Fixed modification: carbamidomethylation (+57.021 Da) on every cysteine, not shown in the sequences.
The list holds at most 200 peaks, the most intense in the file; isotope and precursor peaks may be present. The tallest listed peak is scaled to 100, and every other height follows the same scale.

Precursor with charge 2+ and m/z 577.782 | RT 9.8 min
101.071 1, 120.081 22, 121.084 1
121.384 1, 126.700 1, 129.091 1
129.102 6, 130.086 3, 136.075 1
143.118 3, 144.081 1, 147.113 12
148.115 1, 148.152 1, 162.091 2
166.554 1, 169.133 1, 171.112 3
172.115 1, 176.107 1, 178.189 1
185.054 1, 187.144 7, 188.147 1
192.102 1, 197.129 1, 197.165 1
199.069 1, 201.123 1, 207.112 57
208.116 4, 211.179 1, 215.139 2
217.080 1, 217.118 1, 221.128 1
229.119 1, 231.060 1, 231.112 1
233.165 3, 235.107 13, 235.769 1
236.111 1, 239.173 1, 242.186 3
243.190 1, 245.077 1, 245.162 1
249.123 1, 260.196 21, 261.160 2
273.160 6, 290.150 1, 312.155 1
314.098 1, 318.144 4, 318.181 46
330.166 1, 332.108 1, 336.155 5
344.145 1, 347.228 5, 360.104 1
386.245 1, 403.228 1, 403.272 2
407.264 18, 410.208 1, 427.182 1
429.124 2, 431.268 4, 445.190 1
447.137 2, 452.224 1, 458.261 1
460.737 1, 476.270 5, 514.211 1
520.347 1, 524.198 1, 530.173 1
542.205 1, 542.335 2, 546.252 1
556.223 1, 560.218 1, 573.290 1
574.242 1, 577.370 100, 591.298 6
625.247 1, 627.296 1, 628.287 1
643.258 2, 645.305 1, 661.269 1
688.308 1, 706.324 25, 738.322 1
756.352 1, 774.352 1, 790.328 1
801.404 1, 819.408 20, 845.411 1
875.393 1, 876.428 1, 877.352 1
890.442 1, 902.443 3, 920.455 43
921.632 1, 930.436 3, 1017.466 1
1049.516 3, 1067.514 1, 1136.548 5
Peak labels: 207.112 -> a2, 920.455 -> y8, 706.324 -> y6, 120.081 -> immonium F, 260.196 -> y2, 819.408 -> y7, 235.107 -> b2, 147.113 -> y1, 187.144 -> internal-TL-28, 591.298 -> y5, 129.102 -> y1-18, 347.228 -> y3, 476.270 -> y4, 336.155 -> b3, 318.144 -> b3-18, 208.116 -> a2 isotope, 1049.516 -> y9-18, 130.086 -> y1-17, 242.186 -> y2-18, 902.443 -> y8-18, 447.137 -> internal-DDES, 215.139 -> internal-TL, 360.104 -> internal-DDE, 688.308 -> y6-18, 236.111 -> b2 isotope, 197.129 -> internal-TL-18, 121.084 -> immonium F isotope, 458.261 -> y4-18, 249.123 -> internal-FT, 445.190 -> internal-TLDD, 410.208 -> y7(2+), 332.108 -> internal-DES, 330.166 -> internal-TLD, 546.252 -> b5-18, 221.128 -> internal-FT-28, 314.098 -> internal-DES-18, 245.077 -> internal-DE, 312.155 -> internal-TLD-18, 217.080 -> internal-ES, 877.352 -> b8-18, 148.115 -> y1 isotope, 231.060 -> internal-DD, 573.290 -> y5-18, 188.147 -> internal-TL-28 isotope, 201.123 -> internal-SL, 344.145 -> internal-LDD, 790.328 -> b7-18, 229.119 -> internal-LD, 231.112 -> internal-FT-18, 801.404 -> y7-18, 1067.514 -> y9, 243.190 -> y2-18 isotope, 199.069 -> internal-ES-18
Proposed sequence: SFTLDDESLK
Confidence: 0.99
Mods: none
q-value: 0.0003
Observed mass: 1153.549 Da

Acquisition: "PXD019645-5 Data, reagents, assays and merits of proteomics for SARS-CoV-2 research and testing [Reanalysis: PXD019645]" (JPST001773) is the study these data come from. Proteolysis: trypsin. The measurements were made on Orbitrap Fusion Lumos.